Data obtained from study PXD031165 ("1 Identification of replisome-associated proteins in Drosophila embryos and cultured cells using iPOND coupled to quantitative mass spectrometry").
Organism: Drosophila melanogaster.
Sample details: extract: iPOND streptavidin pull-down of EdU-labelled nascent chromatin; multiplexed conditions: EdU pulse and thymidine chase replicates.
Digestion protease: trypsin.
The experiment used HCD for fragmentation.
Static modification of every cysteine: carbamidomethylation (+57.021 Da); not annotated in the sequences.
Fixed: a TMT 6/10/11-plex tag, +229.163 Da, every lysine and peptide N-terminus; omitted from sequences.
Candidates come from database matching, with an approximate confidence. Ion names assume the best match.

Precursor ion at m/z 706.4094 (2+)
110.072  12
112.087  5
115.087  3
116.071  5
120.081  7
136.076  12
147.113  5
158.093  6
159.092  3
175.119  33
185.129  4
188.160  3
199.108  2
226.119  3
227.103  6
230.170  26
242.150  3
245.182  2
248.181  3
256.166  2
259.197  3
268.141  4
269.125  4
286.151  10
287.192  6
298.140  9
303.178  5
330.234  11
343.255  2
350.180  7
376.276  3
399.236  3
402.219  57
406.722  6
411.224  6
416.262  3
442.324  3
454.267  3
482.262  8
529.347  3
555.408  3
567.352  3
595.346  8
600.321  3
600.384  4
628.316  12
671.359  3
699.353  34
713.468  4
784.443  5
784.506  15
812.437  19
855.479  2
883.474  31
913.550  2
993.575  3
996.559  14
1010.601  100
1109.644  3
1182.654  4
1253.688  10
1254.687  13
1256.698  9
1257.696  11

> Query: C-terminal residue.
Arginine, R.

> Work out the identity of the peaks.
175.119 is y1 +R; 303.178 is y2 +Q; 416.262 is y3 +I; 529.347 is y4 +L; 600.384 is y5 +A; 713.468 is y6 +L; 784.506 is y7 +A; 913.550 is y8 +E; 1010.601 is y9 +P; 287.192 is b1 +G; 402.219 is b2 +D; 628.316 is b4 +PE; 699.353 is b5 +A; 812.437 is b6 +L; 883.474 is b7 +A; 996.559 is b8 +L; 1109.644 is b9 +I; 158.093 is y1-NH3; 286.151 is y2-NH3; 399.236 is y3-NH3; 993.575 is y9-NH3; 259.197 is a1; 600.321 is a4; 671.359 is a5; 784.443 is a6; 855.479 is a7; 185.129 is int AL; 199.108 is int PE-CO; 227.103 is int PE; 242.150 is int IQ; 256.166 is int ALA; 298.140 is int PEA; 411.224 is int PEAL; 482.262 is int PEALA; 595.346 is int PEALAL; 112.087 is immonium R-NH3; 230.170 is intact tag

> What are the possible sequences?
GDPEALALIQR
Assignment confidence: 99%

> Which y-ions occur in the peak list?
y1, y2, y3, y4, y5, y6, y7, y8 and y9.